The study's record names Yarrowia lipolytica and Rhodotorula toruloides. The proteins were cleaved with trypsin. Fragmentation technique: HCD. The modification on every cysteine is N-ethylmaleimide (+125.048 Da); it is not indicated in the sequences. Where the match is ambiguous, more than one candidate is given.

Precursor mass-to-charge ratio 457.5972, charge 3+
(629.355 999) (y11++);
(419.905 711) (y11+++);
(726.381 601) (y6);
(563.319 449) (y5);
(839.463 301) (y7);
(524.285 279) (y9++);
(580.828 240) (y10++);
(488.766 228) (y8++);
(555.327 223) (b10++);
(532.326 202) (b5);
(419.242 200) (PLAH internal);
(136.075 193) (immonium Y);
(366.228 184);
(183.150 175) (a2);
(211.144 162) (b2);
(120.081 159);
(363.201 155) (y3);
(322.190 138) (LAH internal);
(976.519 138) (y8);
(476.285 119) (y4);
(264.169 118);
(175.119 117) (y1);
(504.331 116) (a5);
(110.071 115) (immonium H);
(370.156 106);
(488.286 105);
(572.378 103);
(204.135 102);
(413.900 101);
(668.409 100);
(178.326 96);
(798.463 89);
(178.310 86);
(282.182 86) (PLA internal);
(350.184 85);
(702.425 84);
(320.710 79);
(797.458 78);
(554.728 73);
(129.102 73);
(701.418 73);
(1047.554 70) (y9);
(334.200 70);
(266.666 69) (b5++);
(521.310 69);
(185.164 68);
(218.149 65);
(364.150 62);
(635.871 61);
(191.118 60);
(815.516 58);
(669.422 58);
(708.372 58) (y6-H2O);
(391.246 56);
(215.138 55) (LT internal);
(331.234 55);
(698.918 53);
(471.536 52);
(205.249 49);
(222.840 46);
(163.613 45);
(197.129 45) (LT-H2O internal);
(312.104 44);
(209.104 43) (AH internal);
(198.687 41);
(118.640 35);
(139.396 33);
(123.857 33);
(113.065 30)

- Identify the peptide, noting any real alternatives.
  LPLAHIYSLTSR
Chance of being right: 99%